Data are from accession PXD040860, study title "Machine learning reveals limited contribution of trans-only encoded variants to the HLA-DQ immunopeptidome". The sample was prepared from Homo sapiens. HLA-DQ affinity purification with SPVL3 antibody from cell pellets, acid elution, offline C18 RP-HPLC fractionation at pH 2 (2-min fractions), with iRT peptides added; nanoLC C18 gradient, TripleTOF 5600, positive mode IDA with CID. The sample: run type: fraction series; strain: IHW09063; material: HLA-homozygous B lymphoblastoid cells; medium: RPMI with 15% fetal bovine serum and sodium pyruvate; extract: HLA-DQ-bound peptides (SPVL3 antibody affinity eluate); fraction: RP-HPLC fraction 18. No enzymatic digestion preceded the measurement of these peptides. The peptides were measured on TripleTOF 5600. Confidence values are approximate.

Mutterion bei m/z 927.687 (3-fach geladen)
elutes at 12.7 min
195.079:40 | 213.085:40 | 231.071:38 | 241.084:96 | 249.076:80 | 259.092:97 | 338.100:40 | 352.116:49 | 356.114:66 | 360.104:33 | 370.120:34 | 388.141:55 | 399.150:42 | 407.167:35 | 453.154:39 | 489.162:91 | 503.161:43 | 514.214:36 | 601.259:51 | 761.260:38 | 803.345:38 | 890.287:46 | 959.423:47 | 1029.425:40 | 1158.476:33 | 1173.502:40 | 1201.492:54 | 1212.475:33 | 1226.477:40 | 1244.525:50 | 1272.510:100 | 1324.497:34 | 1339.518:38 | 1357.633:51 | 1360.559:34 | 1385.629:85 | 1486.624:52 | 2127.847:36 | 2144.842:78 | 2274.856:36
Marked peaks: 231.071 -> y2-H2O, 249.076 -> y2, 360.104 -> y3-H2O, 388.141 -> internal-EEE, 399.150 -> b4, 489.162 -> y4-H2O, 503.161 -> internal-EDEE, 601.259 -> b11 2+, 1173.502 -> a11, 1201.492 -> b11, 1244.525 -> a12, 1272.510 -> b12, 1324.497 -> b23 2+, 1385.629 -> b13, 2127.847 -> b19-H2O, 2274.856 -> b20
Candidate: GPDEDSSNRENAIEDEEEEEEEDD (prob. 90%)
Modifications: none
Molecular formula: C106H157N29O59
Monoisotopic mass: 2780.0176 Da
Intensity explained: 43%
Source protein: Protein disulfide-isomerase A4 (PDIA4, P13667)
Location: 26-49
Protein's organism: Homo sapiens
Measured neutral mass: 2780.039 Da